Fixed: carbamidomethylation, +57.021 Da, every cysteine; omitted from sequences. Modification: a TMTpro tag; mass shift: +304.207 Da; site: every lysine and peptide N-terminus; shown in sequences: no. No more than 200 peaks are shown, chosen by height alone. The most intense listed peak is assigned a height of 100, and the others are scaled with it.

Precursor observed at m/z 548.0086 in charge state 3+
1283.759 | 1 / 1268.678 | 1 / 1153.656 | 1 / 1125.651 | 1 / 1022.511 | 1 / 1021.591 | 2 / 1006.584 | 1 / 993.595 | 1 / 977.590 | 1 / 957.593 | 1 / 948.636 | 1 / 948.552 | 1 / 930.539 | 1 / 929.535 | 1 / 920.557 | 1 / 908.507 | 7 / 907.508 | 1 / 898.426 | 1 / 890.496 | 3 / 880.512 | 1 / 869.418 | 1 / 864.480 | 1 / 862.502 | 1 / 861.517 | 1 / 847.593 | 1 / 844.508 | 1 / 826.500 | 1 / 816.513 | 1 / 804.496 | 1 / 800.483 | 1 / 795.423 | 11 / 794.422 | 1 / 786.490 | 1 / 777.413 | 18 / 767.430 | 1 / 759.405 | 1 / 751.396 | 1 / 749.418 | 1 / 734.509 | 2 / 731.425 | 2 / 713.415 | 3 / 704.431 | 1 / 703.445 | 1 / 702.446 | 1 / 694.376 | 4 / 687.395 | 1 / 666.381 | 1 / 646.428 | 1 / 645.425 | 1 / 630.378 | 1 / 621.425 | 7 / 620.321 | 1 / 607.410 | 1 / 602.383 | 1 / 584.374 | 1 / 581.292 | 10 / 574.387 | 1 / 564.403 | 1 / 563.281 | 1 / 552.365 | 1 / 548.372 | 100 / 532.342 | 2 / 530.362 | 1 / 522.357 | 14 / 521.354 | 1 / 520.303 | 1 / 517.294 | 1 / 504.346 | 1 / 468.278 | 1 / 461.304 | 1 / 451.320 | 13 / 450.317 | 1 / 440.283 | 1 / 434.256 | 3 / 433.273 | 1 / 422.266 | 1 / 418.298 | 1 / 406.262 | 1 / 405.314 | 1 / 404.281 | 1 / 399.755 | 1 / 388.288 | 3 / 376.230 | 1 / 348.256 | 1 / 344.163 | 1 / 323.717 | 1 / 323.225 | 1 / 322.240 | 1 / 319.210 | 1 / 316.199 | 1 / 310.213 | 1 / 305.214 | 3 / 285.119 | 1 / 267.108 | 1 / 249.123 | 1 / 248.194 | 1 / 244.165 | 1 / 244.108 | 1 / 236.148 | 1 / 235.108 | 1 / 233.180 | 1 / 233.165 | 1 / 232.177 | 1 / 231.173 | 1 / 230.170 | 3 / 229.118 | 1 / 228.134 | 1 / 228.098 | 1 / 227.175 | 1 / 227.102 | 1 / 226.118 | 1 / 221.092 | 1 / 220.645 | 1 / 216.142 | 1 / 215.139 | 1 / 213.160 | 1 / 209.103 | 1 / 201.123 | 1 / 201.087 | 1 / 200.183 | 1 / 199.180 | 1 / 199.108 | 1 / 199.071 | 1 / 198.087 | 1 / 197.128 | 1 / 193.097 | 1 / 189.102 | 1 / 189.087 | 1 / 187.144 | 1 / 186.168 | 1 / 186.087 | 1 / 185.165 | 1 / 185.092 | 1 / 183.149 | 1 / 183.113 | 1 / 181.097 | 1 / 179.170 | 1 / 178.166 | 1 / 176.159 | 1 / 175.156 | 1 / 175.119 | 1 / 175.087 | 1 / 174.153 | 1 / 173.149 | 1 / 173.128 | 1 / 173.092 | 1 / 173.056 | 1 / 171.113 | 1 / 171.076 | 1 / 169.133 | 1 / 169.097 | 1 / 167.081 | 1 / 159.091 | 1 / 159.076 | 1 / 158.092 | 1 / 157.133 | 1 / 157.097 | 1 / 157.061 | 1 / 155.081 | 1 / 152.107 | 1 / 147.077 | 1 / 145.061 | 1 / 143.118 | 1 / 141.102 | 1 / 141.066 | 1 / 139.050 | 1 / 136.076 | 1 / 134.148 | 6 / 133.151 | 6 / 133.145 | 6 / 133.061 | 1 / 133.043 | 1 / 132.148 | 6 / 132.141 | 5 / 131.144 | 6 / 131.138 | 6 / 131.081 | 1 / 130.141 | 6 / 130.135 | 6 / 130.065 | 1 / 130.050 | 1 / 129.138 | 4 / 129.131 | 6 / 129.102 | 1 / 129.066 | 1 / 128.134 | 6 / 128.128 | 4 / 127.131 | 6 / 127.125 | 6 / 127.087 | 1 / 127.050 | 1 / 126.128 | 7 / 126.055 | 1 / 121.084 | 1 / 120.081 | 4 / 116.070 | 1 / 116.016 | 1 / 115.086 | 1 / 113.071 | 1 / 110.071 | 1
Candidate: EM(ox)ITLLVAK
Match probability: 0.99
Modifications: oxidation on M2 | Elemental formula: C62[13C]14H134N12[15N]4O20S | Theoretical neutral mass: 1641.0032 Da | Error: +0.5 ppm | Explained intensity: 58% | Organism: Rattus norvegicus | Neutral mass: 1641.004 Da | Residues the ladder does not order: none
Assigned peaks: 126.128 [reporter]; 127.125 [reporter]; 127.131 [reporter]; 128.128 [reporter]; 128.134 [reporter]; 129.131 [reporter]; 129.138 [reporter]; 130.135 [reporter]; 130.141 [reporter]; 131.138 [reporter]; 131.144 [reporter]; 132.141 [reporter]; 132.148 [reporter]; 133.145 [reporter]; 133.151 [reporter]; 134.148 [reporter]; 143.118 [int. VA-28]; 171.113 [int. VA]; 185.165 [int. LV-28]; 186.168 [int. LV-28 isotope]; 187.144 [int. IT-28]; 197.128 [int. IT-18]; 199.180 [int. LL-28]; 200.183 [int. LL-28 isotope]; 213.160 [int. LV]; 215.139 [int. IT]; 216.142 [int. IT isotope]; 227.175 [int. LL]; 305.214 [intact tag]; 406.262 [a1]; 434.256 [b1]; 451.320 [y1]; 504.346 [y2-18]; 517.294 [b2-64]; 522.357 [y2]; 563.281 [b2-18]; 581.292 [b2]; 621.425 [y3]; 630.378 [b3-64]; 666.381 [a3]; 694.376 [b3]; 731.425 [b4-64]; 734.509 [y4]; 767.430 [a4]; 777.413 [b4-18]; 795.423 [b4]; 844.508 [b5-64]; 847.593 [y5]; 880.512 [a5]; 890.496 [b5-18]; 908.507 [b5]; 948.636 [y6]; 957.593 [b6-64]; 993.595 [a6]; 1021.591 [b6]

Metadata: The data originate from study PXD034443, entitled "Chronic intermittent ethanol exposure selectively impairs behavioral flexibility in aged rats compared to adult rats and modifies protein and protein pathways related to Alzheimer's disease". The sample originates from Rattus norvegicus. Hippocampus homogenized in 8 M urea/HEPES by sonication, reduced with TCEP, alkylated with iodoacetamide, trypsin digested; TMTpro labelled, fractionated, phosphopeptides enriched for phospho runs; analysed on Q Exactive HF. Digest: trypsin. Data were collected on Q Exactive HF.